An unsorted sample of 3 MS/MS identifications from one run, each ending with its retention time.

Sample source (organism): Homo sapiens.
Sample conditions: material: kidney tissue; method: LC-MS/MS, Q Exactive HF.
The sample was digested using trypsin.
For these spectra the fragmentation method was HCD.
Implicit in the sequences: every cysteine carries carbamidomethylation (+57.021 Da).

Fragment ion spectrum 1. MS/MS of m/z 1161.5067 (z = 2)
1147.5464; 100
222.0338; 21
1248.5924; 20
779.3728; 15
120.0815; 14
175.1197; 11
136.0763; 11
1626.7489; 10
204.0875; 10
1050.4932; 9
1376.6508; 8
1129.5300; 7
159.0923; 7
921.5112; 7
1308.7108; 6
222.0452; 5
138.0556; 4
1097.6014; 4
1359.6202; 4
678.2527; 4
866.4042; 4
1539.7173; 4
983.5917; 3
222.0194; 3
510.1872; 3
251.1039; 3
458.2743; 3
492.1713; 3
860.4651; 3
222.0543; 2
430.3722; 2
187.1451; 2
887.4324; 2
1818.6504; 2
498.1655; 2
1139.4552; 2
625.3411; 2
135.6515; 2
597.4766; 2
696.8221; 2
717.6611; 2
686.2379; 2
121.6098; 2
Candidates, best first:
1. GSDYSWSYQTPPSSPSTTMSR [very strong, 99%]
Interpreted peaks:
136.0763,Y immonium
159.0923,W immonium
175.1197,y1
251.1039,internal-YS
492.1713,b5-H2O
510.1872,b5
678.2527,b6-H2O
779.3728,y7
866.4042,y8
1050.4932,y10
1129.5300,y11-H2O
1147.5464,y11
1248.5924,y12
1359.6202,y13-NH3
1376.6508,y13
1539.7173,y14
1626.7489,y15
Recorded at 54.3 min

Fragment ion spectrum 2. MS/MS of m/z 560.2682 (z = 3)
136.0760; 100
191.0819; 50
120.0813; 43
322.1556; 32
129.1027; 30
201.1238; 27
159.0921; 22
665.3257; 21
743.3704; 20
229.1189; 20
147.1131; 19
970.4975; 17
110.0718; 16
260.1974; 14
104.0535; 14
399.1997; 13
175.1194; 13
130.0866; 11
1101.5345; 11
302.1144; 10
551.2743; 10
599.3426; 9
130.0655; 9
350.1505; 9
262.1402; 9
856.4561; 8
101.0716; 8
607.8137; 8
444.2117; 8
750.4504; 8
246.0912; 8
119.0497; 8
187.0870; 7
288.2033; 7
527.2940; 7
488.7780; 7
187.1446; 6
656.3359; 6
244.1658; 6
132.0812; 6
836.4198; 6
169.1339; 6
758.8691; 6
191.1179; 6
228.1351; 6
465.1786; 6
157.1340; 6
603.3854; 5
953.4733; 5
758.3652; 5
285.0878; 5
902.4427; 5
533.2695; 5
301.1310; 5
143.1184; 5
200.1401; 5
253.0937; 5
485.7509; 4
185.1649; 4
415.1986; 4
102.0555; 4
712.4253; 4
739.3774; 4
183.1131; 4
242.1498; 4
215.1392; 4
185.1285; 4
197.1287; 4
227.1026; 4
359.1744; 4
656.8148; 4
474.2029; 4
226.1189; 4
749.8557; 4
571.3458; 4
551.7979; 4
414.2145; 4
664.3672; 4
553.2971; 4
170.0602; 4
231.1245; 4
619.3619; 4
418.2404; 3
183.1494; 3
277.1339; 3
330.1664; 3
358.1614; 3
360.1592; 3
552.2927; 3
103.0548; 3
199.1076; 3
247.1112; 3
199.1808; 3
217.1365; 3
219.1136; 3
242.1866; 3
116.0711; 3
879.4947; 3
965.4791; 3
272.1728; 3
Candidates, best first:
1. YWDLMNLSEKHDK [very strong, 99%]
Interpreted peaks:
102.0555,E immonium
104.0535,M immonium
110.0718,H immonium
129.1027,y1-H2O
130.0866,y1-NH3
136.0760,Y immonium
147.1131,y1
159.0921,W immonium
183.1131,internal-LS-H2O
200.1401,internal-NL-CO
201.1238,internal-LS
228.1351,internal-NL
229.1189,internal-DL
246.0912,internal-MN
253.0937,internal-HD
262.1402,y2
302.1144,internal-WD
322.1556,a2
330.1664,internal-LSE
350.1505,b2
359.1744,internal-LMN
360.1592,internal-DLM
399.1997,y3
415.1986,internal-WDL
444.2117,internal-NLSE
465.1786,b3
474.2029,internal-DLMN
485.7509,y8++
527.2940,y4
551.2743,y9++
607.8137,y10++
656.3359,y5
656.8148,y11-NH3++
665.3257,y11++
743.3704,y6
749.8557,y12-NH3++
758.3652,y12++
758.8691,y12++ isotope
856.4561,y7
953.4733,y8-NH3
970.4975,y8
1101.5345,y9
Recorded at 64.5 min

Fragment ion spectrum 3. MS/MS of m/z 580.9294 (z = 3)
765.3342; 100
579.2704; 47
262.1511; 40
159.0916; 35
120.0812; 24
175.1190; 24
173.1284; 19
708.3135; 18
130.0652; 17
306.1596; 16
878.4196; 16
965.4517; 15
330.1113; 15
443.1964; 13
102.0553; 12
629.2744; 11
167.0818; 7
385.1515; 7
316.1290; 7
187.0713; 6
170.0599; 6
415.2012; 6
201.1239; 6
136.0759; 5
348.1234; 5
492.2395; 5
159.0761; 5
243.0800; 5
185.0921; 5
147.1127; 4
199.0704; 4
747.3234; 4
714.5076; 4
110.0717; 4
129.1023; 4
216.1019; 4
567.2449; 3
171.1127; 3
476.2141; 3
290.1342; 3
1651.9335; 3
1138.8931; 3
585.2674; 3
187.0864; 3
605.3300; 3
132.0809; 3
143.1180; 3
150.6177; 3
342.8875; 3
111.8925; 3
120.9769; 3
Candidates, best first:
1. EMSLWESLGESWMR [very strong, 99%]
Interpreted peaks:
102.0553,a1
143.1180,internal-LG-CO
159.0761,internal-GE-CO
159.0916,W immonium
171.1127,internal-LG
173.1284,internal-SL-CO
175.1190,y1
187.0713,internal-GE
201.1239,internal-SL
243.0800,b2-H2O
306.1596,y2
316.1290,internal-WE
330.1113,b3-H2O
348.1234,b3
443.1964,b4-H2O
492.2395,y3
579.2704,y4
629.2744,b5-H2O
708.3135,y5
747.3234,y6-H2O
765.3342,y6
878.4196,y7
965.4517,y8
Recorded at 103.3 min